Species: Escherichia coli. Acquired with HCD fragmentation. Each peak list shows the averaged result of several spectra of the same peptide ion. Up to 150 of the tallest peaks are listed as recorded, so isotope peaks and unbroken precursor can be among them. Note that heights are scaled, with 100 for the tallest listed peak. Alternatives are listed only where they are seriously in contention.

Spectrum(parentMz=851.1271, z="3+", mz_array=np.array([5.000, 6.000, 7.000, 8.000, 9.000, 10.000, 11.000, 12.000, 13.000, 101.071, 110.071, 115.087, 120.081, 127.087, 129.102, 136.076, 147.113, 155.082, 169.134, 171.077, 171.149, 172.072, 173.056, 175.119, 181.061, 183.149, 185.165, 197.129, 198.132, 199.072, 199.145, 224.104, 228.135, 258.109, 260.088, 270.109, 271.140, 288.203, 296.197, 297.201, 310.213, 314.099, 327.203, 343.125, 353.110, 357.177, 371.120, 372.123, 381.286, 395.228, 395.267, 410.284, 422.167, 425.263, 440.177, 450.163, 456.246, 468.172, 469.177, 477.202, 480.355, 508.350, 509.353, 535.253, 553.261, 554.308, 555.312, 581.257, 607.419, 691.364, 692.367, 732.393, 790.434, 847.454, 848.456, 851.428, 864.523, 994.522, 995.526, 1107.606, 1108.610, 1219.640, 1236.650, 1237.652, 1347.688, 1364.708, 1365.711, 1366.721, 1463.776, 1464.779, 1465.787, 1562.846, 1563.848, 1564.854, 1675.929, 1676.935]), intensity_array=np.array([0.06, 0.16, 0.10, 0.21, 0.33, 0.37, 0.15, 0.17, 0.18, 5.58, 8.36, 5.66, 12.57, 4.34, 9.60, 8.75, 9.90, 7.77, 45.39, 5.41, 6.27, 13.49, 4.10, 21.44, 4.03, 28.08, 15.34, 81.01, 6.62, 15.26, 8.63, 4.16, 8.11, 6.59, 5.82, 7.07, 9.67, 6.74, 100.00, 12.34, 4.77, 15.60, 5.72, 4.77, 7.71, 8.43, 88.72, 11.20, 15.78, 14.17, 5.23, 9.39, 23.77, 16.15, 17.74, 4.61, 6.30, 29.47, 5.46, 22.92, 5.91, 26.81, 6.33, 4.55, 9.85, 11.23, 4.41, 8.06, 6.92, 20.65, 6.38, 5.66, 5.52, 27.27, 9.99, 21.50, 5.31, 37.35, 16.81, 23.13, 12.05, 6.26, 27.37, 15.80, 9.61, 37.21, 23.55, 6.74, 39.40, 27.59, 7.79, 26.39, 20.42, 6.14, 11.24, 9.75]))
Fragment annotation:
- y(1)+ +R, 175.119
- y(2)+ +I, 288.203
- y(3)+ +H, 425.263
- y(4)+ +E, 554.308
- y(5)+ +H, 691.364
- y(6)+ +V, 790.434
- y(7)+ +G, 847.454
- y(8)+ +F, 994.522
- y(9)+ +I, 1107.606
- y(10)+ +E, 1236.650
- y(11)+ +Q, 1364.708
- y(12)+ +V, 1463.776
- y(12)++, 732.393
- y(13)+ +V, 1562.846
- y(14)+ +I, 1675.929
- b(2)+ +Q(pyro)S, 199.072
- b(3)+ +D, 314.099
- b(4)+ +G, 371.120
- b(5)+ +P, 468.172
- b(6)+ +L, 581.257
- y(11)-NH3+, 1347.688
- b(2)-H2O+, 181.061
- b(4)-H2O+, 353.110
- b(5)-H2O+, 450.163
- a(2)+, 171.077
- a(4)+, 343.125
- a(5)+, 440.177
- a(6)+, 553.261
- int GP-CO, 127.087
- int GP, 155.082
- int PV-CO, 169.134
- int VV-CO, 171.149
- int DG, 173.056
- int PV, 197.129
- int VV, 199.145
- int VQ, 228.135
- int QE, 258.109
- int SDG, 260.088
- int DGP, 270.109
- int PVV, 296.197
- int LPV, 310.213
- int VVQ, 327.203
- int VQE, 357.177
- int VVQE, 456.246
- int PVVIV, 508.350
- int PVVIVV, 607.419
- immonium Q, 101.071
- immonium H, 110.071
- immonium F, 120.081
- int PV M+1, 198.132
- int PVV M+1, 297.201
- b(4)+ M+1, 372.123
- b(5)+ M+1, 469.177
- int PVVIV M+1, 509.353
- y(4)+ M+1, 555.312
- y(5)+ M+1, 692.367
- y(7)+ M+1, 848.456
- y(8)+ M+1, 995.526
- y(9)+ M+1, 1108.610
- y(10)+ M+1, 1237.652
- y(11)+ M+1, 1365.711
- y(11)+ M+2, 1366.721
- y(12)+ M+1, 1464.779
- y(12)+ M+2, 1465.787
- y(13)+ M+1, 1563.848
- y(13)+ M+2, 1564.854
- y(14)+ M+1, 1676.935
Call: Q(pyro)SDGPLPVVIVVQEIFGVHEHIR (0.99)
Chemical formula: C117H183N31O33; Theoretical neutral mass: 2550.3595 Da; Share of listed intensity explained: 82%; Protein match: Putative carboxymethylenebutenolidase (ysgA, P56262); Location: 51-73; Taxon: Escherichia coli; Order not shown by the fragments: Q1-S2, P7-V9